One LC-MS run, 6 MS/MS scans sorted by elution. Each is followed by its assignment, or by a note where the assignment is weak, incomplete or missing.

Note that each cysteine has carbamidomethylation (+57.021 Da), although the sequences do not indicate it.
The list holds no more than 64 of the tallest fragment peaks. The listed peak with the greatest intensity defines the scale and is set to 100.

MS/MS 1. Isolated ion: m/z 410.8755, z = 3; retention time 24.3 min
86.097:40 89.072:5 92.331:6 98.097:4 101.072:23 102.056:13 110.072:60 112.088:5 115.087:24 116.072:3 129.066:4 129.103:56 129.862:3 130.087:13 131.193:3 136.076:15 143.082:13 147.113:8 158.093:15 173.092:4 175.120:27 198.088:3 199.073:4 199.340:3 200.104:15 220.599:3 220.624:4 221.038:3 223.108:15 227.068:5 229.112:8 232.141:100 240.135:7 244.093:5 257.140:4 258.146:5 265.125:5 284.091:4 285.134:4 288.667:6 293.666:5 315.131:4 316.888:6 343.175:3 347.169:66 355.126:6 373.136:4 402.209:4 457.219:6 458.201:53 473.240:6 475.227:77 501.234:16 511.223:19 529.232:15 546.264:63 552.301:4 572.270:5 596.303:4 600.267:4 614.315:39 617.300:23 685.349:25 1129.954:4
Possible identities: {"IKEDGAAAQDGR": "95%"}
Ions assigned: 86.097 immonium L/I, 101.072 immonium Q, 102.056 immonium E, 112.088 immonium R-NH3, 115.087 internal AA-CO, 129.066 internal GA, 143.082 internal AA, 158.093 y(1)-NH3, 175.120 y(1), 200.104 internal AQ, 229.112 y(4)-H2O²⁺, 232.141 y(2), 240.135 internal KE-H2O, 244.093 internal QD, 258.146 internal KE, 265.125 y(5)-NH3²⁺, 315.131 internal AQD, 347.169 y(3), 373.136 internal EDGA, 457.219 y(4)-H2O, 458.201 y(4)-NH3, 475.227 y(4), 529.232 y(5)-NH3, 546.264 y(5), 596.303 b(6)-H2O, 600.267 y(6)-NH3, 614.315 b(6), 617.300 y(6), 685.349 b(7)

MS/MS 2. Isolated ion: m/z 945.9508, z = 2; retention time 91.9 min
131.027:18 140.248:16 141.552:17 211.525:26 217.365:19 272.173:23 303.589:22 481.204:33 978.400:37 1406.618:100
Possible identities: {"AGLGSVSLDLCSGDTGEPR": "60%", "anything else": "40%"}
Ions assigned: 272.173 y(2), 978.400 y(9), 1406.618 y(13)

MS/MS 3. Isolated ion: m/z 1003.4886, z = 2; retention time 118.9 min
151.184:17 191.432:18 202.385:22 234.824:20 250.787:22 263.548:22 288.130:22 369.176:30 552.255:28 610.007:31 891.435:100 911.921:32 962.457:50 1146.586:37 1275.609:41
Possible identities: {"NGESIMVELAAGPFENAEK": "60%", "anything else": "40%"}
Ions assigned: 891.435 y(8), 962.457 y(9), 1146.586 y(11), 1275.609 y(12)

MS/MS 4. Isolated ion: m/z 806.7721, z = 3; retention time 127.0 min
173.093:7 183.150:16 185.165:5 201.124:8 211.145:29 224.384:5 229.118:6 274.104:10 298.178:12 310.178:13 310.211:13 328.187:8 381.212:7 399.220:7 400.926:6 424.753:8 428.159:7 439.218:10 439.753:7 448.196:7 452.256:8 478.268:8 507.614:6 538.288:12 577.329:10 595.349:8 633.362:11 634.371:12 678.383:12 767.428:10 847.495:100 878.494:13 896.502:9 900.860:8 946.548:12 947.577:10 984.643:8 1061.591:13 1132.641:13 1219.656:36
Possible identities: {"ATPLSPTVTLSMSADVPLVVEYK": "90%"}
Ions assigned: 173.093 b(2), 183.150 internal PL-CO, 201.124 internal LS, 211.145 internal PL, 229.118 internal VE, 274.104 internal SAD, 298.178 internal PLS, 310.178 y(2), 310.211 internal VPL, 328.187 internal VVE, 439.218 y(3), 452.256 b(5)-H2O, 538.288 y(4), 595.349 internal PLSPTV, 767.428 b(8), 847.495 y(7), 946.548 y(8), 1061.591 y(9), 1132.641 y(10), 1219.656 y(11)

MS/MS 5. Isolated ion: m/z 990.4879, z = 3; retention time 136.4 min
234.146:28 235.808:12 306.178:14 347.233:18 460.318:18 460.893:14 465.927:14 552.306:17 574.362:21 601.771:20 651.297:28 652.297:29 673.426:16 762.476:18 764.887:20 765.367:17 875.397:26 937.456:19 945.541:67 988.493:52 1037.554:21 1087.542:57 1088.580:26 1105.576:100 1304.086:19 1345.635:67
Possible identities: {"HSSTTVFDLVEEYENICGSQVNILSK": "90%"}
Ions assigned: 234.146 y(2), 347.233 y(3), 460.318 y(4), 574.362 y(5), 673.426 y(6), 875.397 b(8), 945.541 y(9), 988.493 b(9), 1087.542 b(10), 1105.576 y(10), 1345.635 b(12)

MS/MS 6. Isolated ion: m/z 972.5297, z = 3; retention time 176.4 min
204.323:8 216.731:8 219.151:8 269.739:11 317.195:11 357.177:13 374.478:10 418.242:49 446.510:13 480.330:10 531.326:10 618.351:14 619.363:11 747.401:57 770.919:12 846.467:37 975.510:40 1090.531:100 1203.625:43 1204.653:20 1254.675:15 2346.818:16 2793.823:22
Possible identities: {"IQDLIDDKEALVFVLIDEVESLTAAR": "90%"}
Ions assigned: 317.195 y(3), 357.177 b(3), 418.242 y(4), 531.326 y(5), 618.351 y(6), 747.401 y(7), 846.467 y(8), 975.510 y(9), 1090.531 y(10), 1203.625 y(11), 1254.675 b(11)

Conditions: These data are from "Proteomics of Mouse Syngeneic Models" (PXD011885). Organism: Mus musculus. Lysis in 100 mM sodium carbonate; 20,000 g pellet as membrane fraction solubilised in RIPA; FASP digestion with trypsin/LysC; nano-LC C18 EASY-Spray column on Q Exactive, label-free (LFQ). Sample conditions: strain: EL4; tumor type: T cell lymphoma; extract: membrane-enriched fraction. Digestion enzyme: trypsin. The measurements used Q Exactive as the mass spectrometer and HCD for fragmentation.